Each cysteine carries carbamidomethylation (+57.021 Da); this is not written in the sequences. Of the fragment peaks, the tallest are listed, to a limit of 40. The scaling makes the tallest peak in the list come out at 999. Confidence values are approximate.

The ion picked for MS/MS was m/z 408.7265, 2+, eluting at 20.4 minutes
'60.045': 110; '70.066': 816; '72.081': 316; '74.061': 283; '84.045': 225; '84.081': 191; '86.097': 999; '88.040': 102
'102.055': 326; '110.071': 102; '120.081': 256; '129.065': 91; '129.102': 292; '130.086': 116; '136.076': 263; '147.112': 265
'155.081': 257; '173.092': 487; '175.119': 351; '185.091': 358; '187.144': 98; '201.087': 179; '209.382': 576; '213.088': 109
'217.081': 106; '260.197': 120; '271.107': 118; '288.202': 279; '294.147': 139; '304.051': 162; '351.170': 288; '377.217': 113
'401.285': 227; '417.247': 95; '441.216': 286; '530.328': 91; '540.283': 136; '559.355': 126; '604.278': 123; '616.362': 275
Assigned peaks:
84.045 immonium E-H2O
84.081 immonium K-NH3
86.097 immonium L/I
102.055 immonium E
129.102 y1-H2O
130.086 y1-NH3
147.112 y1
173.092 a2
201.087 b2
260.197 y2
616.362 y6
Leading candidate: AEGEGLLK 80% / AEIENIK 15%
Observed mass: 815.438 Da

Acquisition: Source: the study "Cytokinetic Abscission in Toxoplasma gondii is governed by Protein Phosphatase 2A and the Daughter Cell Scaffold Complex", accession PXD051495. Species: Toxoplasma gondii. Protein digestion was performed with trypsin. Instrument used: Q Exactive HF.